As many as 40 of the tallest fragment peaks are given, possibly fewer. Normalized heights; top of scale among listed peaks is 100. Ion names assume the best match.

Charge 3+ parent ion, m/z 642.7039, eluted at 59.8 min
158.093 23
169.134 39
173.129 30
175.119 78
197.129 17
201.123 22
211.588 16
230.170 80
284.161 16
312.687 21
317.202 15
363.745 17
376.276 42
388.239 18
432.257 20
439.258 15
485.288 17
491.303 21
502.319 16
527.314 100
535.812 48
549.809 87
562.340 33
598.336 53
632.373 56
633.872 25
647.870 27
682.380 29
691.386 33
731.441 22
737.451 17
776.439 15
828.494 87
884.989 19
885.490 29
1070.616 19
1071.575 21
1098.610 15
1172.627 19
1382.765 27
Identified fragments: y1+ at 175.12, y4+ at 432.26, y6+ at 632.37, y7+ at 731.44, y8+ at 828.49, y11+ at 1071.58, y12+ at 1172.63, y14+ at 1382.77, b1+ at 317.20, b2+ at 388.24, b8++ at 485.29, b9+ at 1098.61, b9++ at 549.81, b10++ at 598.34, b11++ at 647.87, b12++ at 691.39, b14++ at 776.44, y1-NH3+ at 158.09, b3-NH3+ at 527.31, b4-NH3++ at 312.69, b5-NH3+ at 737.45, b12-H2O++ at 682.38, a9+ at 1070.62, internal-PV-CO at 169.13, internal-SL-CO at 173.13, internal-PV at 197.13, internal-SL at 201.12, internal-PVS at 284.16, tag ion at 230.17
ID: (tmt)-SARPLTGGEPVSLGSLR
ID confidence: 0.99
Calculated monoisotopic mass: 1925.0897 Da | Precursor error: +0.1 ppm | Bonds covered: 13 of 16 | Protein match: Glutathione peroxidase 1 (Gpx1, P11352) | Protein positions: 18-34 | Measured neutral mass: 1925.090 Da | Specificity: one end was not made by the enzyme | Order not fixed by the main ion series: P4-L5, S15-L16

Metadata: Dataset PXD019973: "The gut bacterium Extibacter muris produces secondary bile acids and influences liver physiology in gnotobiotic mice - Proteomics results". The biological source of the sample is Mus musculus. Sample conditions: material: liver. The peptides result from digestion with trypsin. Acquisition instrument: Q Exactive HF.